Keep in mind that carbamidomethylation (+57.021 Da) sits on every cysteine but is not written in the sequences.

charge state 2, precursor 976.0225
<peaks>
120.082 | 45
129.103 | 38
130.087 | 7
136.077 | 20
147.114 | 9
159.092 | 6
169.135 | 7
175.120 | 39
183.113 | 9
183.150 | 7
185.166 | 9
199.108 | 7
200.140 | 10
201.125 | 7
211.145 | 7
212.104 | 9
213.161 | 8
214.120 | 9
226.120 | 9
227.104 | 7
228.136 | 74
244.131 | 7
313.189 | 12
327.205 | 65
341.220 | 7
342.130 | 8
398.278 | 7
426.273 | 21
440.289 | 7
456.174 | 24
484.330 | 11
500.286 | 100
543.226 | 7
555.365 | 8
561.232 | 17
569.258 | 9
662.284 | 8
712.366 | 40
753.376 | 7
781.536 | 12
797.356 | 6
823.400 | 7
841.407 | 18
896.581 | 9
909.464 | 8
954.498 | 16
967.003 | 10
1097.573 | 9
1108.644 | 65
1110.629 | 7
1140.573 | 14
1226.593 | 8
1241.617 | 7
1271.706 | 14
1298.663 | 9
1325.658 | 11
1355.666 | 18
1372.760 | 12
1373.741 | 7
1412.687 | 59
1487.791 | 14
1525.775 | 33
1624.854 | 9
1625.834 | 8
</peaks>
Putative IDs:
1. LNVVLGGGTWLEPDPIDR [high, 99%]
Modified residues: none | Molecular formula: C88H139N23O27 | Theoretical neutral mass: 1950.0211 Da | Precursor error: +4.8 ppm | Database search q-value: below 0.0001
Ions assigned:
175.12 y1+
500.29 y4+
712.37 y6+
841.41 y7+
954.50 y8+
1140.57 y9+
1241.62 y10+
1355.67 y12+
1412.69 y13+
1525.78 y14+
1624.85 y15+
228.14 b2+
327.21 b3+
426.27 b4+
1110.63 b11+
823.40 y7-H2O+
200.14 a2+
398.28 a4+
183.15 internal PI-CO
185.17 internal VL-CO
199.11 internal EP-CO
211.15 internal PI
213.16 internal VL
214.12 internal NV
227.10 internal EP
313.19 internal NVV
342.13 internal EPD
159.09 imm(W)

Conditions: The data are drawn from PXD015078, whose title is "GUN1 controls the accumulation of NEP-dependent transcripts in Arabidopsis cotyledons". The origin of the sample is Arabidopsis thaliana. Sample conditions: strain: Col-0; genotype: wild type; material: seedlings (cotyledons); treatment: lincomycin; time: 6 days after sowing; extract: soluble protein fraction. Proteins were subjected to digestion with trypsin. Instrument = Q Exactive.